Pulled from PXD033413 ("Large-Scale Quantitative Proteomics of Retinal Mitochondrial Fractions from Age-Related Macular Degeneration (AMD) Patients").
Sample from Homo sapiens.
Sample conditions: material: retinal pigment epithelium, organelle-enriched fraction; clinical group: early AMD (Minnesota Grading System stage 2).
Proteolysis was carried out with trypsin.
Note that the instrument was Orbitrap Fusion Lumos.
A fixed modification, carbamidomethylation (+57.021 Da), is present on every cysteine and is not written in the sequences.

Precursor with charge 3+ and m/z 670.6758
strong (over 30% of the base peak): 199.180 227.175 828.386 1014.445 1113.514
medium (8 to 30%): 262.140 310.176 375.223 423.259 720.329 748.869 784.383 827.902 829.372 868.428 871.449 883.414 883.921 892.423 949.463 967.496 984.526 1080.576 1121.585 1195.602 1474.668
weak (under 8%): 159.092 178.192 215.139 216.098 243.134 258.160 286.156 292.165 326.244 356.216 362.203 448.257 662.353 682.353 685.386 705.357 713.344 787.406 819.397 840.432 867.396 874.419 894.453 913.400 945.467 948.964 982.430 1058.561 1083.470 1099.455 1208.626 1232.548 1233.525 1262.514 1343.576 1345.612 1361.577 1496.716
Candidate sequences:
  ILESASSNSHLADYVLYK | almost certain
Molecular formula: C90H140N22O30 | Monoisotopic mass: 2009.0106 Da | Mass error: -2.5 ppm | Matched intensity: 55% | Bonds covered: 13 of 17 | Protein's organism: Homo sapiens | Residues whose order the peaks leave open: S7-N8, A12-D13, Y14-V15, Y17-K18
Fragment matches: a2 at 199.180 | int LE-28 at 215.139 | b2 at 227.175 | int LE at 243.134 | y2-18 at 292.165 | y2 at 310.176 | b3 at 356.216 | y3 at 423.259 | y5 at 685.386 | y12^2+ at 705.357 | y13^2+ at 748.869 | y14^2+ at 784.383 | y15-17^2+ at 819.397 | y15^2+ at 827.902 | y7 at 871.449 | y16-18^2+ at 883.414 | y16-17^2+ at 883.921 | y16^2+ at 892.423 | y17^2+ at 948.964 | y17^2+ isotope at 949.463 | y8-17 at 967.496 | y8 at 984.526 | y9 at 1121.585 | y10 at 1208.626 | y13 at 1496.716